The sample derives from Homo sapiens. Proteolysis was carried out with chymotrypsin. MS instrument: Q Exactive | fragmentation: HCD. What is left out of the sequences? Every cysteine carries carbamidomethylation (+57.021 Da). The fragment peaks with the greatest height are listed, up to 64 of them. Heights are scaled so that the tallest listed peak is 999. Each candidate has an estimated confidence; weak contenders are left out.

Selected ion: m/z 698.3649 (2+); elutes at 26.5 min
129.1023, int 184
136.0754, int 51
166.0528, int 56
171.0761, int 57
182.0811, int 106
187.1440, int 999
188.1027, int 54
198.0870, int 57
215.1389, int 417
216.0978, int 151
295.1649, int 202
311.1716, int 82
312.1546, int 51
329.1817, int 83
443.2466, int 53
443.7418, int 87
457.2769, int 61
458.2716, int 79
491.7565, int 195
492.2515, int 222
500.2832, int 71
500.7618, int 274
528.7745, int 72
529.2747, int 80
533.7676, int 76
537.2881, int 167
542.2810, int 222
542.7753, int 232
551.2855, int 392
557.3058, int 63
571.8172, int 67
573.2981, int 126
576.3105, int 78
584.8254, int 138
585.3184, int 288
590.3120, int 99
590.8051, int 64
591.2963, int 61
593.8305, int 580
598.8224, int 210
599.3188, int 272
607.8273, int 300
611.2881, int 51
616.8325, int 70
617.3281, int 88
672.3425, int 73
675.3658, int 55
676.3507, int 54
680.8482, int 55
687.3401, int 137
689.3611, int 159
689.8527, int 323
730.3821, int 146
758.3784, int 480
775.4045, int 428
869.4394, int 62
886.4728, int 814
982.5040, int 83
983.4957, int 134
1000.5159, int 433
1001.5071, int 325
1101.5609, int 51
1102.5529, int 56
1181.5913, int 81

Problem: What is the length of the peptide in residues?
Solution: Number of residues: 12.

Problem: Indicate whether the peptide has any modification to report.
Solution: No, there is none to report.

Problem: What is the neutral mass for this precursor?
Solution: The m/z less the proton mass (1.00728), all multiplied by 2, is 1394.715 Da.

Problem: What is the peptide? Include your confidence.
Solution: TISRDNAKNTLY (secure, 99%)

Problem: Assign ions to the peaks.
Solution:
187.1440: a2
886.4728: b8
758.3784: b7
1000.5159: b9
215.1389: b2
551.2855: b10^2
689.8527: precursor-NH3^2
607.8273: b11^2
500.7618: b9^2
599.3188: b11-NH3^2
542.7753: b10-NH3^2
542.2810: b10-H2O^2
598.8224: b11-H2O^2
295.1649: y2
491.7565: b9-H2O^2
689.3611: precursor-H2O^2
216.0978: int NT
730.3821: a7
687.3401: b6
983.4957: b9-NH3
573.2981: b5
182.0811: y1
443.7418: b8^2
329.1817: int NTL
982.5040: b9-H2O
311.1716: int NTL-H2O
1181.5913: y10
458.2716: b4
869.4394: b8-NH3
457.2769: int KNTL
591.2963: y10^2
198.0870: int NT-H2O
188.1027: int NT-CO
136.0754: Y immonium
1101.5609: b10

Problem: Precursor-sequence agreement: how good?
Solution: m/z (calc) = 698.3650; error = -0.1 ppm.